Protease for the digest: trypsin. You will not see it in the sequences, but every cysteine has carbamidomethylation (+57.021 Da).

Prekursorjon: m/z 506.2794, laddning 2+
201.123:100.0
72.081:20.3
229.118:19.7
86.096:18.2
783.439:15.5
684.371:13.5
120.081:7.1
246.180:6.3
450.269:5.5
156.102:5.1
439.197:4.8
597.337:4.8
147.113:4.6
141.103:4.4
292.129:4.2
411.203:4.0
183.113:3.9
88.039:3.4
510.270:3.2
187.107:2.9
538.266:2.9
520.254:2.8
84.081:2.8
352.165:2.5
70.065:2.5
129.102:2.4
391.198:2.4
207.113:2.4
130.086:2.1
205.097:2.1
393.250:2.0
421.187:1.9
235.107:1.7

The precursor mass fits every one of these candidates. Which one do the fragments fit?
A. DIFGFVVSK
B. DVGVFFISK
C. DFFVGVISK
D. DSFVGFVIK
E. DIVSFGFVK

(E)

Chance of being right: 0.99
Interpreted peaks:
  147.11 y1
  246.18 y2
  393.25 y3
  450.27 y4
  597.34 y5
  684.37 y6
  783.44 y7
  229.12 b2
  129.10 y1-H2O
  130.09 y1-NH3
  88.04 a1
  201.12 a2
  187.11 int(VS)
  205.10 int(FG)
  207.11 int(SF-CO)
  235.11 int(SF)
  292.13 int(SFG)
  352.17 int(FGF)
  391.20 int(VSFG)
  439.20 int(SFGF)
  72.08 immonium V
  84.08 immonium K-NH3
  86.10 immonium L/I
  120.08 immonium F